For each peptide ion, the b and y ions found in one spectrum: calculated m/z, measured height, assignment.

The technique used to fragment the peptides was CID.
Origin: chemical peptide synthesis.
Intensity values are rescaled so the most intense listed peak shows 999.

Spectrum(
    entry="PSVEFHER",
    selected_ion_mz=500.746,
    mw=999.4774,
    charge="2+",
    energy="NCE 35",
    peaks={175.119: (228, "y1"), 185.092: (186, "b2"), 284.160: (120, "b3"), 294.648: (30, "y4(2+)"), 304.162: (239, "y2"), 349.169: (34, "b6(2+)"), 359.169: (58, "y5(2+)"), 408.704: (572, "y6(2+)"), 413.203: (312, "b4"), 441.220: (518, "y3"), 452.220: (724, "y7(2+)"), 560.271: (122, "b5"), 588.289: (868, "y4"), 697.330: (151, "b6"), 717.331: (999, "y5"), 816.400: (681, "y6"), 826.373: (278, "b7"), 903.432: (425, "y7")}
)

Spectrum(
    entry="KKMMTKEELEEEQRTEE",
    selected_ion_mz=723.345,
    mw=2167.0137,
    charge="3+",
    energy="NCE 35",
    peaks={257.197: (47, "b2"), 260.143: (29, "b4(2+)"), 277.103: (58, "y2"), 378.151: (23, "y3"), 388.238: (67, "b3"), 396.180: (7, "y6(2+)"), 439.235: (54, "b7(2+)"), 460.701: (39, "y7(2+)"), 519.278: (111, "b4"), 525.223: (126, "y8(2+)"), 534.252: (323, "y4"), 560.299: (207, "b9(2+)"), 581.765: (87, "y9(2+)"), 620.326: (140, "b5"), 624.820: (288, "b10(2+)"), 646.286: (64, "y10(2+)"), 662.310: (378, "y5"), 689.341: (187, "b11(2+)"), 710.807: (138, "y11(2+)"), 748.421: (67, "b6"), 753.863: (83, "b12(2+)"), 774.855: (106, "y12(2+)"), 791.353: (187, "y6"), 825.379: (92, "y13(2+)"), 877.463: (27, "b7"), 890.899: (219, "y14(2+)"), 895.942: (127, "b14(2+)"), 920.396: (338, "y7"), 946.466: (242, "b15(2+)"), 956.419: (899, "y15(2+)"), 1006.506: (84, "b8"), 1010.988: (273, "b16(2+)"), 1020.467: (999, "y16(2+)"), 1049.438: (224, "y8"), 1119.590: (38, "b9"), 1162.522: (83, "y9"), 1248.633: (13, "b10"), 1291.565: (32, "y10"), 1420.607: (8, "y11"), 1506.718: (5, "b12")}
)

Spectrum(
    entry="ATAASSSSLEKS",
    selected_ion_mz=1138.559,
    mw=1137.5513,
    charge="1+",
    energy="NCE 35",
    peaks={402.198: (44, "b5"), 476.271: (46, "y4"), 489.230: (4, "b6"), 563.304: (111, "y5"), 576.262: (7, "b7"), 650.336: (92, "y6"), 663.294: (35, "b8"), 737.368: (100, "y7"), 776.378: (105, "b9"), 824.400: (211, "y8"), 895.437: (62, "y9"), 905.421: (181, "b10"), 966.474: (76, "y10"), 1033.516: (999, "b11"), 1067.521: (11, "y11")}
)

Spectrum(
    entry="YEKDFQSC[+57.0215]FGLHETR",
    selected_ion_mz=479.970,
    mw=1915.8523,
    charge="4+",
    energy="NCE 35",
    peaks={175.119: (11, "y1"), 181.428: (2, "y4(3+)"), 203.108: (6, "y3(2+)"), 211.108: (1, "b3(2+)"), 219.122: (2, "y5(3+)"), 238.129: (2, "y6(3+)"), 271.638: (62, "y4(2+)"), 276.167: (84, "y2"), 293.113: (157, "b2"), 328.180: (76, "y5(2+)"), 340.496: (44, "y8(3+)"), 342.155: (41, "b5(2+)"), 356.690: (54, "y6(2+)"), 369.506: (118, "y9(3+)"), 405.209: (45, "y3"), 406.185: (250, "b6(2+)"), 412.193: (50, "y10(3+)"), 421.208: (14, "b3"), 430.225: (239, "y7(2+)"), 449.701: (44, "b7(2+)"), 461.215: (190, "y11(3+)"), 499.558: (23, "y12(3+)"), 504.891: (25, "b12(3+)"), 510.240: (242, "y8(2+)"), 529.716: (29, "b8(2+)"), 542.256: (999, "y13(3+)"), 542.268: (999, "y4"), 547.905: (32, "b13(3+)"), 553.756: (645, "y9(2+)"), 581.587: (14, "b14(3+)"), 585.270: (396, "y14(3+)"), 603.250: (12, "b9(2+)"), 617.785: (23, "y10(2+)"), 631.761: (14, "b10(2+)"), 655.352: (27, "y5"), 683.304: (39, "b5"), 691.320: (19, "y11(2+)"), 712.374: (12, "y6"), 748.833: (48, "y12(2+)"), 811.362: (28, "b6"), 859.442: (22, "y7"), 898.394: (5, "b7"), 1019.473: (2, "y8"), 1058.425: (1, "b8")}
)

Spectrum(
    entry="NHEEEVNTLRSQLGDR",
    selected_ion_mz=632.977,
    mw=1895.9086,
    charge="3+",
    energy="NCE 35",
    peaks={175.119: (2, "y1"), 191.079: (1, "b3(2+)"), 252.109: (95, "b2"), 290.146: (1, "y2"), 347.167: (7, "y3"), 381.152: (38, "b3"), 416.225: (13, "y7(2+)"), 460.251: (10, "y4"), 472.767: (11, "y8(2+)"), 477.202: (6, "b8(2+)"), 510.194: (20, "b4"), 523.291: (21, "y9(2+)"), 533.744: (4, "b9(2+)"), 580.313: (38, "y10(2+)"), 588.310: (18, "y5"), 611.794: (27, "b10(2+)"), 629.847: (9, "y11(2+)"), 639.237: (11, "b5"), 655.310: (1, "b11(2+)"), 675.342: (16, "y6"), 694.368: (130, "y12(2+)"), 719.339: (23, "b12(2+)"), 738.305: (16, "b6"), 758.889: (424, "y13(2+)"), 775.882: (9, "b13(2+)"), 823.411: (999, "y14(2+)"), 831.443: (3, "y7"), 852.348: (2, "b7"), 861.906: (71, "b15(2+)"), 891.940: (5, "y15(2+)"), 953.396: (1, "b8"), 1066.480: (6, "b9")}
)

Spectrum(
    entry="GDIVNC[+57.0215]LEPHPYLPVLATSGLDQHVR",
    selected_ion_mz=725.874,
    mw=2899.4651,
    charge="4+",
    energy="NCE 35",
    peaks={256.477: (4, "y6(3+)"), 270.156: (5, "y4(2+)"), 274.187: (9, "y2"), 275.484: (5, "y7(3+)"), 286.140: (136, "b3"), 304.495: (2, "y8(3+)"), 327.670: (12, "y5(2+)"), 385.208: (83, "b4"), 399.551: (6, "y11(3+)"), 411.246: (8, "y3"), 412.722: (8, "y7(2+)"), 456.238: (4, "y8(2+)"), 499.251: (32, "b5"), 506.762: (6, "y9(2+)"), 539.305: (24, "y4"), 542.281: (8, "y10(2+)"), 568.264: (11, "b10(2+)"), 589.325: (14, "y16(3+)"), 598.823: (4, "y11(2+)"), 616.790: (22, "b11(2+)"), 635.011: (139, "y17(3+)"), 648.357: (15, "y12(2+)"), 654.332: (3, "y5"), 659.282: (62, "b6"), 696.883: (23, "y13(2+)"), 698.322: (27, "b12(2+)"), 753.425: (16, "y14(2+)"), 754.864: (13, "b13(2+)"), 767.416: (14, "y6"), 772.366: (69, "b7"), 801.414: (377, "y21(3+)"), 803.390: (6, "b14(2+)"), 824.437: (14, "y7"), 834.957: (21, "y15(2+)"), 852.924: (11, "b15(2+)"), 872.451: (999, "y23(3+)"), 876.436: (42, "b24(3+)"), 883.483: (146, "y16(2+)"), 901.408: (91, "b8"), 909.458: (9, "b25(3+)"), 909.466: (9, "b16(2+)"), 911.469: (32, "y8"), 948.488: (12, "y25(3+)"), 952.013: (13, "y17(2+)"), 995.509: (13, "b18(2+)"), 998.461: (7, "b9"), 1000.539: (57, "y18(2+)"), 1012.517: (5, "y9"), 1039.025: (7, "b19(2+)"), 1065.061: (17, "y19(2+)"), 1067.536: (9, "b20(2+)"), 1083.554: (2, "y10"), 1124.078: (5, "b21(2+)"), 1135.520: (11, "b10"), 1232.573: (8, "b11"), 1245.620: (2, "b23(2+)"), 1295.707: (2, "y12"), 1364.716: (1, "y24(2+)"), 1392.759: (2, "y13"), 1395.636: (2, "b12")}
)

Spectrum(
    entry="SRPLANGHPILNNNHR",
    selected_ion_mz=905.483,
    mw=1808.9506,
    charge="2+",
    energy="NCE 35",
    peaks={312.178: (5, "y2"), 341.193: (2, "b3"), 417.222: (3, "b8(2+)"), 426.221: (11, "y3"), 454.277: (6, "b4"), 489.267: (4, "y8(2+)"), 522.291: (7, "b10(2+)"), 540.264: (23, "y4"), 557.797: (8, "y9(2+)"), 586.308: (9, "y10(2+)"), 635.854: (15, "b12(2+)"), 639.357: (46, "b6"), 643.329: (33, "y11(2+)"), 654.307: (226, "y5"), 692.876: (12, "b13(2+)"), 696.379: (23, "b7"), 767.391: (528, "y6"), 818.427: (19, "b15(2+)"), 833.438: (14, "b8"), 880.475: (50, "y7"), 977.528: (3, "y8"), 1043.574: (999, "b10"), 1156.659: (714, "b11"), 1171.608: (5, "y10"), 1270.702: (3, "b12"), 1285.651: (453, "y11"), 1384.744: (134, "b13"), 1635.846: (370, "b15")}
)

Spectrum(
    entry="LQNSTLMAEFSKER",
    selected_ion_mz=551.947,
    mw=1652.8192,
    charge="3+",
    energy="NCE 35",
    peaks={175.119: (6, "y1"), 242.150: (74, "b2"), 260.148: (3, "y4(2+)"), 304.162: (5, "y2"), 333.682: (7, "y5(2+)"), 356.193: (11, "b3"), 398.203: (7, "y6(2+)"), 432.257: (2, "y3"), 433.722: (8, "y7(2+)"), 443.225: (3, "b4"), 499.242: (15, "y8(2+)"), 519.289: (6, "y4"), 544.273: (6, "b5"), 606.308: (37, "y10(2+)"), 649.824: (89, "y11(2+)"), 657.357: (3, "b6"), 666.357: (8, "y5"), 675.840: (5, "b12(2+)"), 706.846: (999, "y12(2+)"), 740.361: (7, "b13(2+)"), 770.875: (98, "y13(2+)"), 788.397: (2, "b7"), 795.400: (4, "y6"), 859.434: (6, "b8"), 866.437: (5, "y7"), 988.477: (2, "b9"), 997.477: (3, "y8"), 1110.561: (2, "y9"), 1222.577: (1, "b11"), 1350.672: (1, "b12")}
)

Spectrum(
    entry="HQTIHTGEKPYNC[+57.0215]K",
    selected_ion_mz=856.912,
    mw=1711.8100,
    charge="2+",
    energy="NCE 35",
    peaks={266.125: (134, "b2"), 307.143: (35, "y2"), 367.172: (43, "b3"), 421.186: (164, "y3"), 480.257: (131, "b4"), 516.765: (37, "b9(2+)"), 565.291: (34, "b10(2+)"), 584.250: (57, "y4"), 617.288: (249, "y10(2+)"), 617.315: (249, "b5"), 673.830: (33, "y11(2+)"), 681.302: (999, "y5"), 703.844: (81, "b12(2+)"), 718.363: (163, "b6"), 724.354: (121, "y12(2+)"), 775.385: (142, "b7"), 783.860: (307, "b13(2+)"), 788.383: (359, "y13(2+)"), 809.397: (336, "y6"), 904.427: (259, "b8"), 938.440: (35, "y7"), 995.461: (266, "y8"), 1032.522: (547, "b9"), 1096.509: (287, "y9"), 1129.575: (10, "b10"), 1233.568: (416, "y10"), 1292.638: (72, "b11"), 1346.652: (123, "y11"), 1406.681: (104, "b12"), 1447.700: (570, "y12")}
)